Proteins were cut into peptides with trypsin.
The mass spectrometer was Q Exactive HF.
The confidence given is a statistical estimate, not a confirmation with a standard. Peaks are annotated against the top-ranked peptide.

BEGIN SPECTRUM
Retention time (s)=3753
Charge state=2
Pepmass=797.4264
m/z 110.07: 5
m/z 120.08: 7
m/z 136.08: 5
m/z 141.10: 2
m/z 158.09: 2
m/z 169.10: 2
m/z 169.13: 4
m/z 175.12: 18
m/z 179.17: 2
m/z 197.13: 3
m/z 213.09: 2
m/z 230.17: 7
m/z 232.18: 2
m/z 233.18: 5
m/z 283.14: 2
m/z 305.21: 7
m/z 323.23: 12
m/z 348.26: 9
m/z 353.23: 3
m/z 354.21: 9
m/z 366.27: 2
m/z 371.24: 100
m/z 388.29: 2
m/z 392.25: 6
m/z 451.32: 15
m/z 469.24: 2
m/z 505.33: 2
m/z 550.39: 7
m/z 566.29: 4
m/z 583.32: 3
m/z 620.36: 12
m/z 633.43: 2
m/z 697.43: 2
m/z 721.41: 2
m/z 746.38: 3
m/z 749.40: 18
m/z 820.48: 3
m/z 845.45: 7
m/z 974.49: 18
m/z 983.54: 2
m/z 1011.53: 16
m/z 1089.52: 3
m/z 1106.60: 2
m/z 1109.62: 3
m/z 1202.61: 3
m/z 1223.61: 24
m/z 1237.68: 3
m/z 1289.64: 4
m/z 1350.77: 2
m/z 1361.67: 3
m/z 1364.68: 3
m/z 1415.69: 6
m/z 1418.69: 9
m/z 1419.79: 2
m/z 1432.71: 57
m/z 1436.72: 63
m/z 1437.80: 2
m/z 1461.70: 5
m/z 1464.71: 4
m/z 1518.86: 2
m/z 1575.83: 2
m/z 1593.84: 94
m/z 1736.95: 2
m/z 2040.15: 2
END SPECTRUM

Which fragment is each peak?
y1 +R 175.12
y3 +PV 371.24
y5 +PD 583.32
y6 +Y 746.38
y7 +V 845.45
y8 +E 974.49
y9 +D 1089.52
y10 +L 1202.61
b1 +[TMTpro]-S 392.25
b2 +L 505.33
b3 +D 620.36
b4 +E 749.40
b6 +VY 1011.53
b8 +PD 1223.61
y1-NH3 158.09
y3-H2O 353.23
y3-NH3 354.21
y4-NH3 469.24
y5-NH3 566.29
a4 721.41
a6 983.54
prec 1593.84
PV-CO internal 169.13
PV internal 197.13
PD internal 213.09
imm(Y) 136.08
whole tag 305.21

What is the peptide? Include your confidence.
1. [TMTpro]-SLDEVYPDPVR [near certain]

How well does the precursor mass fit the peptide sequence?
Against the calculated m/z of 797.4258, the error is +0.7 ppm.

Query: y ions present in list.
y1, y3, y5, y6, y7, y8, y9 and y10.

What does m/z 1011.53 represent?
For m/z 1011.53, the assignment is b6: the first 6 residues (SLDEVY), charge 1+.